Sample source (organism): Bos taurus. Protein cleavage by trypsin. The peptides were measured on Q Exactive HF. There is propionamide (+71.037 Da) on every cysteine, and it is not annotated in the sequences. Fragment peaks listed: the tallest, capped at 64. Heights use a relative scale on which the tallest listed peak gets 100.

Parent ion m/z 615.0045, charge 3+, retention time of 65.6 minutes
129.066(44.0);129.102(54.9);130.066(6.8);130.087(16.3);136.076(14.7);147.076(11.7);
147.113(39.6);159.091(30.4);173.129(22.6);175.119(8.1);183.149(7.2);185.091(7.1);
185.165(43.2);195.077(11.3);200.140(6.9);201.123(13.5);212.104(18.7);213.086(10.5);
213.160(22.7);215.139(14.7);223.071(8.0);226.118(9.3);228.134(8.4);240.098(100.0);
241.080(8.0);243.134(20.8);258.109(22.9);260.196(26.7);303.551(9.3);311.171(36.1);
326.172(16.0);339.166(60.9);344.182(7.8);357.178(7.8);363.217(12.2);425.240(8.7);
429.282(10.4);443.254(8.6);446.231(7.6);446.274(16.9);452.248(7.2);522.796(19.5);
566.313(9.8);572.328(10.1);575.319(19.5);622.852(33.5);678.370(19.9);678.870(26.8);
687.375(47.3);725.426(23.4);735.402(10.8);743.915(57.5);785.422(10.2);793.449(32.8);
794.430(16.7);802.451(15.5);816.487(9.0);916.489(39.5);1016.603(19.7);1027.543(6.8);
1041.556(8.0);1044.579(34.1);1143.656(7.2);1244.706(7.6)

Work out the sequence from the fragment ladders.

Precursor m/z 615.0045 at 3+ works out to 1841.992 Da neutral mass.

Reading the y ions from the C-terminus, with water plus a proton (19.018) as the start:
y1 147.113: +128.095 = K
y2 260.196: +113.083 = L/I
y3 446.274: +186.078 = W
y4 575.319: +129.045 = E
y6 802.451: +227.132 = maybe A + R, or L/I + N, or Q + V; order not shown
y7 916.489: +114.038 = N
y8 1044.579: +128.090 = K
y9 1143.656: +99.077 = V
y10 1244.706: +101.050 = T
MH+ minus the last y ion: 598.29 = an unread stretch

b ladder (N-terminus first), start = proton (1.007):
b2 258.109: +257.102 = maybe A + W, or E + Q; order not shown
b3 357.178: +99.069 = V
b? 1041.556: +684.378 = an unread stretch

Joining the ladders at b 357.178 and y 1244.706: 242.12 = maybe E + L/I, or K + N; order not shown

Result: (257.102 Da)V(242.12 Da)TVKN(227.132 Da)EWLK, incomplete where a mass is shown. Each L may be isoleucine.

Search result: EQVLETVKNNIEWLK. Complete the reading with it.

The gap of 257.102 is EQ, calculated 257.101.
The gap of 242.12 is LE, calculated 242.127.
The gap of 227.132 is NI, calculated 227.127.
Whole peptide: calculated 1841.989 Da, measured 1841.992.

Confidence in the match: 0.99
Identified fragments:
y1-H2O 129.102
y1-NH3 130.087
y1 147.113
immonium W 159.091
internal-TV-CO 173.129
internal-VL-CO 185.165
internal-QV-CO 200.140
internal-TV 201.123
internal-VL 213.160
internal-LE-CO 215.139
internal-QV 228.134
b2-H2O 240.098
b2-NH3 241.080
internal-LE 243.134
b2 258.109
y2 260.196
internal-LET-H2O 326.172
b3-H2O 339.166
internal-LET 344.182
b3 357.178
y3 446.274
b4-H2O 452.248
y8^2 522.796
y9^2 572.328
y4 575.319
y10^2 622.852
y11-H2O^2 678.370
y11-NH3^2 678.870
y11^2 687.375
y12-NH3^2 735.402
y12^2 743.915
y6-NH3 785.422
y13^2 793.449
y6 802.451
y7 916.489
y8-NH3 1027.543
b9 1041.556
y8 1044.579
y9 1143.656
y10 1244.706